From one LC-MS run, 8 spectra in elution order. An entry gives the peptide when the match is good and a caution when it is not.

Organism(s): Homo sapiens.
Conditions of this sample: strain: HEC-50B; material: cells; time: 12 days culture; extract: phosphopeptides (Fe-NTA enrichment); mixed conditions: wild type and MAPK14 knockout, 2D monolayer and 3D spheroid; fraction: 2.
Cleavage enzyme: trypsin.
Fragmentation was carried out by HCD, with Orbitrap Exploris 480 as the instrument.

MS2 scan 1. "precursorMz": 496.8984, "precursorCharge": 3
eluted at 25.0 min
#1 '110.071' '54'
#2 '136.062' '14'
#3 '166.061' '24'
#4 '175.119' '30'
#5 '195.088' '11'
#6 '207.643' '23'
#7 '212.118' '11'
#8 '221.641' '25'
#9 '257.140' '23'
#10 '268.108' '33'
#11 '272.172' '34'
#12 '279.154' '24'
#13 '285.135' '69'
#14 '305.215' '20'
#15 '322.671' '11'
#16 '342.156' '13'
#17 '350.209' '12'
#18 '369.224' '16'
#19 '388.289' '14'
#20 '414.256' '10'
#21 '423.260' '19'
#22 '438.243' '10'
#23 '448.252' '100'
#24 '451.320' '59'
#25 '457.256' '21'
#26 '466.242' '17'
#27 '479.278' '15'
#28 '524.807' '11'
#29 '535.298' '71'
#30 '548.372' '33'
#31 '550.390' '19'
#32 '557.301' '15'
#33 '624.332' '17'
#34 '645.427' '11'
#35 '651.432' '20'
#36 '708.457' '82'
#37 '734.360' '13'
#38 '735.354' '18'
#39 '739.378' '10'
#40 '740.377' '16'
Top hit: (+304.21)-HDSPDPS(+79.97)PPR [secure]
Calculated monoisotopic mass: 1487.6731 Da
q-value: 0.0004
Neutral mass: 1487.673 Da
Fragment annotation:
* 110.071 = imm. H
* 175.119 = y1
* 221.641 = b1++
* 272.172 = y2
* 279.154 = b2++
* 305.215 = cleaved tag
* 322.671 = b3++
* 369.224 = y3
* 438.243 = y4-H3PO4
* 535.298 = y5-H3PO4
* 557.301 = b2

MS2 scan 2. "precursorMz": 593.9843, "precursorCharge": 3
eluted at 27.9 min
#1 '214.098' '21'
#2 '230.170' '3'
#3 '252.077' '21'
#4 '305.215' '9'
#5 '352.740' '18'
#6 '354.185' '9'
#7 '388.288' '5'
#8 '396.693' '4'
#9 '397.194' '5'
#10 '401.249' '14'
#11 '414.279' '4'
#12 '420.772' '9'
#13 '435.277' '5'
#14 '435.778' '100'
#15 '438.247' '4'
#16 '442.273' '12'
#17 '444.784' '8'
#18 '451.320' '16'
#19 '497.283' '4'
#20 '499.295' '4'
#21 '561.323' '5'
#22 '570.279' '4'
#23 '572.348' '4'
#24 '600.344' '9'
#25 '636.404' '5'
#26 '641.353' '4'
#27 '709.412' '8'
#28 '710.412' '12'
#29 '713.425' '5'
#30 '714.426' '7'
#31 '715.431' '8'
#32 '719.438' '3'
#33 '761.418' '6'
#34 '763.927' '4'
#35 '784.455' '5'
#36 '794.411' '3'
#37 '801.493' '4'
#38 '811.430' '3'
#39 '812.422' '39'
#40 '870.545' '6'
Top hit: (+304.21)-HGTPDPS(+79.97)PRK(+304.21) [secure]
Calculated monoisotopic mass: 1778.9326 Da
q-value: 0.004
Neutral mass: 1778.931 Da
Fragment annotation:
* 305.215 = cleaved tag
* 352.740 = y3++
* 414.279 = a1
* 435.778 = y5-H3PO4++
* 442.273 = b1
* 451.320 = y1
* 499.295 = b2
* 561.323 = precursor-H3PO4+++
* 572.348 = a3
* 600.344 = b3
* 794.411 = b5-H2O
* 812.422 = b5
* 870.545 = y5-H3PO4

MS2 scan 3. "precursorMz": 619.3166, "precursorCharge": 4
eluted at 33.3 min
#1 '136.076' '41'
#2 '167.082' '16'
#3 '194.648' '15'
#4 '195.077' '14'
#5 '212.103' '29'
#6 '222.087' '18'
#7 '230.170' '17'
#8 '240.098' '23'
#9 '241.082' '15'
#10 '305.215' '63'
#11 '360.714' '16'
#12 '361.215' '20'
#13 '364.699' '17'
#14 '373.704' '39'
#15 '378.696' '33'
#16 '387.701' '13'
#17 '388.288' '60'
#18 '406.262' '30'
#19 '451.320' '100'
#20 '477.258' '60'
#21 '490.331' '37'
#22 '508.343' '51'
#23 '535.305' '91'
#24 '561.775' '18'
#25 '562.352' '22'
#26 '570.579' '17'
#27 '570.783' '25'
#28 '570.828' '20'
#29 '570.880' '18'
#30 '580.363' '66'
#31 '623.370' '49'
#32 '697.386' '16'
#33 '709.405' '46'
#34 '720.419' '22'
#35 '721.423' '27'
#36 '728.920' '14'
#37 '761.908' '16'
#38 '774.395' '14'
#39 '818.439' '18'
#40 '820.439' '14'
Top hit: (+304.21)-TESS(+79.97)TEGK(+304.21)EQEEK(+304.21) [uncertain] or (+304.21)-TES(+79.97)STEGK(+304.21)EQEEK(+304.21) [outside chance] or (+304.21)-TESST(+79.97)EGK(+304.21)EQEEK(+304.21) [outside chance]
The site of the modification is ambiguous.
Neutral mass: 2473.237 Da
Fragment annotation for the leading candidate:
* 305.215 = cleaved tag
* 406.262 = b1
* 451.320 = y1
* 535.305 = b2
* 562.352 = y2-H2O
* 580.363 = y2
* 709.405 = y3
* 720.419 = internal TEGK(+304.21)
* 820.439 = y4-NH3

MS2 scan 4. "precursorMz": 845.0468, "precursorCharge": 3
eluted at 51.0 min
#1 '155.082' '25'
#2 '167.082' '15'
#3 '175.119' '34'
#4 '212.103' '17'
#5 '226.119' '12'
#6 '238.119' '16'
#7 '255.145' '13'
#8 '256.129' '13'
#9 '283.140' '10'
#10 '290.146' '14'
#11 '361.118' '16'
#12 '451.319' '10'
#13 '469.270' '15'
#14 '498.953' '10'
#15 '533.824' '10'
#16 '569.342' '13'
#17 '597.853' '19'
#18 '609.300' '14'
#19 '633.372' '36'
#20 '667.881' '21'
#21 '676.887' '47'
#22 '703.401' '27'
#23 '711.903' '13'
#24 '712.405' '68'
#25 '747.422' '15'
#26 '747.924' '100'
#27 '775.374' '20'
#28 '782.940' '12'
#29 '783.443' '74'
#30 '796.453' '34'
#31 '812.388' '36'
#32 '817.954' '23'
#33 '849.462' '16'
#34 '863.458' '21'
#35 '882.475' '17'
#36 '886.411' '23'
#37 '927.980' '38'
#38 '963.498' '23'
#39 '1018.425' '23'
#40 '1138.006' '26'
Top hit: (+304.21)-ESSYDIYRVPSSQS(+79.97)MEDR [outside chance] or (+304.21)-ESSYDIYRVPSS(+79.97)QSMEDR [outside chance] or (+304.21)-ESSYDIYRVPS(+79.97)SQSMEDR [outside chance]
The site of the modification is ambiguous.
Neutral mass: 2532.119 Da
Fragment annotation for the leading candidate:
* 175.119 = y1
* 290.146 = y2
* 775.374 = y13-H3PO4++
* 812.388 = precursor-H3PO4+++
* 886.411 = b5
* 1018.425 = y9-H3PO4

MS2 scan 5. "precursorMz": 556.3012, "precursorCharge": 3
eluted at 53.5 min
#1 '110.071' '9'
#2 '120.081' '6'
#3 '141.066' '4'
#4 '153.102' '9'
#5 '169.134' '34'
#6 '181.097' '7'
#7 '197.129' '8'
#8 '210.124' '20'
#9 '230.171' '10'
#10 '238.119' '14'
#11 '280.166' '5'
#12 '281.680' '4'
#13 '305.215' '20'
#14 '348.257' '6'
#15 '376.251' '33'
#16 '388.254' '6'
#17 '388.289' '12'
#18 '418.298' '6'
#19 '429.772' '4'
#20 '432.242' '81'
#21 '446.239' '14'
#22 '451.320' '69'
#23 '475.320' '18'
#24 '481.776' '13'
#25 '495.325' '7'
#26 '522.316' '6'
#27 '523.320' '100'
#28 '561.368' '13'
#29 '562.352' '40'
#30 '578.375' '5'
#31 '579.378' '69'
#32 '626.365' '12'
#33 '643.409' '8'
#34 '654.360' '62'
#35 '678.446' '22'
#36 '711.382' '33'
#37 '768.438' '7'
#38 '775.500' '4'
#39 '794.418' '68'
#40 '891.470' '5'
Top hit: (+304.21)-AFMGT(+79.97)PVQK(+304.21) [secure]
Calculated monoisotopic mass: 1665.8811 Da
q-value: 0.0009
Neutral mass: 1665.882 Da
Fragment annotation:
* 120.081 = imm. F
* 169.134 = internal PV-CO
* 197.129 = internal PV
* 281.680 = y2-NH3++
* 305.215 = cleaved tag
* 348.257 = a1
* 376.251 = b1
* 388.254 = y4++
* 429.772 = y5-H3PO4++
* 451.320 = y1
* 495.325 = a2
* 523.320 = b2
* 561.368 = y2-H2O
* 562.352 = y2-NH3
* 579.378 = y2
* 626.365 = a3
* 654.360 = b3
* 678.446 = y3
* 711.382 = b4
* 775.500 = y4
* 794.418 = b5-H3PO4
* 891.470 = b6-H3PO4

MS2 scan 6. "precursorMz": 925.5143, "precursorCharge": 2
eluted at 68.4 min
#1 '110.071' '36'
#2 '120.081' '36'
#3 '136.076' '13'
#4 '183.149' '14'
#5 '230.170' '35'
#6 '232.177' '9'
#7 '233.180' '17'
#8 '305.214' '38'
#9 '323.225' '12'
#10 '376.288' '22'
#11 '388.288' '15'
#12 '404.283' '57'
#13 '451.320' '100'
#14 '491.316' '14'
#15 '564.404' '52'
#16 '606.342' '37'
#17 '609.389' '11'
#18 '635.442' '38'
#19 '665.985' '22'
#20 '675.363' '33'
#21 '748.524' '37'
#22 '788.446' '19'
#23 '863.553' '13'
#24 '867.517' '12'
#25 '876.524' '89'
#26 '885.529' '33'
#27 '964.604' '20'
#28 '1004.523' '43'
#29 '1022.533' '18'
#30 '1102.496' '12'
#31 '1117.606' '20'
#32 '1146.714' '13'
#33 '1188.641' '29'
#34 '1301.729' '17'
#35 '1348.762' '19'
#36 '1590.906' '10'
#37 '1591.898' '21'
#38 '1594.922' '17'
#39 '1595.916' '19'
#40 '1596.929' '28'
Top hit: (+304.21)-VSDS(+79.97)LTDLALK(+304.21) [secure]
Calculated monoisotopic mass: 1849.0095 Da
Neutral mass: 1849.014 Da
Fragment annotation:
* 305.214 = cleaved tag
* 376.288 = a1
* 404.283 = b1
* 451.320 = y1
* 491.316 = b2
* 564.404 = y2
* 606.342 = b3
* 635.442 = y3
* 675.363 = b4-H3PO4
* 748.524 = y4
* 788.446 = b5-H3PO4
* 863.553 = y5
* 876.524 = precursor-H3PO4++
* 964.604 = y6
* 1004.523 = b7-H3PO4
* 1102.496 = b7
* 1117.606 = b8-H3PO4
* 1146.714 = y8-H3PO4
* 1188.641 = b9-H3PO4
* 1301.729 = b10-H3PO4
* 1348.762 = y10-H3PO4

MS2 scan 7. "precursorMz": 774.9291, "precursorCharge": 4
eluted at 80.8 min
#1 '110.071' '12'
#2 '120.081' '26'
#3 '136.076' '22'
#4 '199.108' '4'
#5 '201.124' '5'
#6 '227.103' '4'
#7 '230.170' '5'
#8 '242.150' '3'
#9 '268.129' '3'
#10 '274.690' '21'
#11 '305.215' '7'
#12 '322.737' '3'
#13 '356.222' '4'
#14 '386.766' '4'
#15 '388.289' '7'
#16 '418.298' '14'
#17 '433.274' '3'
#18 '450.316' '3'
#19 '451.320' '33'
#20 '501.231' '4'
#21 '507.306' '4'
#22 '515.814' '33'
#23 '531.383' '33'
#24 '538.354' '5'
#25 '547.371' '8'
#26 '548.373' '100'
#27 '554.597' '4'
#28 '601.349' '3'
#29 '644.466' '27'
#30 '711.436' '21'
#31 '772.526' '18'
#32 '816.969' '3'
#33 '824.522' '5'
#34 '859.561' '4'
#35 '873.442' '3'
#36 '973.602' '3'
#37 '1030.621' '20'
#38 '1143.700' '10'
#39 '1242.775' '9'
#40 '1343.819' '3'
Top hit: (+304.21)-LIIQSNGLVTTT(+79.97)PTSSQFLYPK(+304.21) [uncertain] or (+304.21)-LIIQSNGLVTTTPTSS(+79.97)QFLYPK(+304.21) [outside chance] or (+304.21)-LIIQSNGLVTTTPTS(+79.97)SQFLYPK(+304.21) [outside chance] or (+304.21)-LIIQSNGLVTT(+79.97)TPTSSQFLYPK(+304.21) [outside chance]
The site of the modification is ambiguous.
Neutral mass: 3095.687 Da
Fragment annotation for the leading candidate:
* 120.081 = imm. F
* 136.076 = imm. Y
* 199.108 = internal PT
* 201.124 = internal VT
* 242.150 = internal IQ
* 274.690 = y2++
* 305.215 = cleaved tag
* 356.222 = y3++
* 418.298 = b1
* 451.320 = y1
* 501.231 = internal PTSSQ
* 531.383 = b2
* 548.373 = y2
* 644.466 = b3
* 711.436 = y3
* 772.526 = b4
* 824.522 = y4
* 859.561 = b5
* 973.602 = b6
* 1030.621 = b7
* 1143.700 = b8
* 1242.775 = b9
* 1343.819 = b10

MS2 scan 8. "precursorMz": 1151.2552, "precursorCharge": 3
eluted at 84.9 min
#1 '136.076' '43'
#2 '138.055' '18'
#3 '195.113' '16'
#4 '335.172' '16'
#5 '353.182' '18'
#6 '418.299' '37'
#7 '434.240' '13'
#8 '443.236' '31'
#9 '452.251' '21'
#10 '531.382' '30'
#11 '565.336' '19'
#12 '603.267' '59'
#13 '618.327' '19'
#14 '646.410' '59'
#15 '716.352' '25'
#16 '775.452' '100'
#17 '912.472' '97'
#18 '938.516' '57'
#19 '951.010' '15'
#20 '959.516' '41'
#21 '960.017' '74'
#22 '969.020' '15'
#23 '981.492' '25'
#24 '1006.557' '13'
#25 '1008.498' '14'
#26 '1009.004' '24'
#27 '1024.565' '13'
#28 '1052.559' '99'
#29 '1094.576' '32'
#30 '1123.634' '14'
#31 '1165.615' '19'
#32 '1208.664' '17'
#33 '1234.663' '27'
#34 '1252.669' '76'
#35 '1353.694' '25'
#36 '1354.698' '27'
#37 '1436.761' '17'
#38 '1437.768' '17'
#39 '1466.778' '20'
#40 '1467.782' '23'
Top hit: (+304.21)-LLDEYNVTPSPPGTVLTSALS(+79.97)PVIC(+57.02)GPNR [secure]
Calculated monoisotopic mass: 3450.7431 Da
Neutral mass: 3450.744 Da
Fragment annotation:
* 136.076 = imm. Y
* 195.113 = internal PP
* 353.182 = internal PPGT
* 418.299 = b1
* 443.236 = y4
* 452.251 = internal PPGTV
* 531.382 = b2
* 565.336 = internal PPGTVL
* 603.267 = y5
* 646.410 = b3
* 716.352 = y6
* 775.452 = b4
* 912.472 = y8
* 938.516 = b5
* 959.516 = y19-H3PO4++
* 960.017 = y19-H3PO4++ M+1
* 981.492 = y9-H3PO4
* 1008.498 = y19++
* 1009.004 = y19++ M+1
* 1024.565 = a6
* 1052.559 = b6
* 1094.576 = y10-H3PO4
* 1165.615 = y11-H3PO4
* 1234.663 = b8-H2O
* 1252.669 = b8
* 1353.694 = y13-H3PO4
* 1354.698 = y26-H3PO4++
* 1436.761 = b10
* 1437.768 = b10 M+1
* 1466.778 = y14-H3PO4
* 1467.782 = y14-H3PO4 M+1